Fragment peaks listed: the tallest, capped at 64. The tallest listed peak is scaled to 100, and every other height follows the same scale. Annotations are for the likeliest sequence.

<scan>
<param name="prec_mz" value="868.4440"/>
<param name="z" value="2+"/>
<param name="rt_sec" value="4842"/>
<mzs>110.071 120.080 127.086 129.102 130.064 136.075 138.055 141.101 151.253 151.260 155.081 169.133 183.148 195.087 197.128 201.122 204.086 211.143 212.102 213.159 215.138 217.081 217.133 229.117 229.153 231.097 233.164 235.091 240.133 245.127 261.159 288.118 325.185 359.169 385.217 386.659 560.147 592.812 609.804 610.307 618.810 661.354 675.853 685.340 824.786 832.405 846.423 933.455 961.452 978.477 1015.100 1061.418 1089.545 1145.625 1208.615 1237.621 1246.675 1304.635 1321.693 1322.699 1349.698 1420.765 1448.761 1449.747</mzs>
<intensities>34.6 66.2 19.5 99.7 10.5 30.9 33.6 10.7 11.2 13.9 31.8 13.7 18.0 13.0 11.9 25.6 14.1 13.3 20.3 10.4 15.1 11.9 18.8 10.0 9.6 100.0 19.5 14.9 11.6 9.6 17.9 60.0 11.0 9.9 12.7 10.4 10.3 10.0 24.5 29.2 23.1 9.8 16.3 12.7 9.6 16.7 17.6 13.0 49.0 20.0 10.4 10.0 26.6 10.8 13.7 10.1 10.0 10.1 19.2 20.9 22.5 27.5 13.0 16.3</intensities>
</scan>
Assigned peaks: 231.097 -> y2 +PD; 288.118 -> y3 +G; 229.117 -> b2 +DI; 385.217 -> b3 +R; 685.340 -> b5 +WN; 832.405 -> b6 +F; 961.452 -> b7 +E; 1089.545 -> b8 +K; 618.810 -> b9++ +F; 1349.698 -> b10 +L; 1448.761 -> b11 +V; 609.804 -> b9-H2O++; 201.122 -> a2; 933.455 -> a7; 1321.693 -> a10; 1420.765 -> a11; 120.080 -> Imm-F; 610.307 -> b9-H2O++ isotope; 1322.699 -> a10 isotope
Peptide call: DIRWNFEKFLVGPD (99%)
Calculated mass: 1734.8730 Da
Error: +0.3 ppm
Bonds covered: 10 of 13
Precursor neutral mass: 1734.873 Da
Stretches of unproven order: D1-I2, W4-N5, P13-D14

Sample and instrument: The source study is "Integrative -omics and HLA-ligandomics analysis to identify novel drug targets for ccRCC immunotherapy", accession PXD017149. The specimen is from Homo sapiens. Sample conditions: material: tumor tissue; clinical group: clear cell renal cell carcinoma; extract: HLA class II peptides (Tü39 and L243 immunoprecipitation). A protease was not used on the sample before the peptides were measured. Note that the data were acquired on LTQ Orbitrap with HCD fragmentation.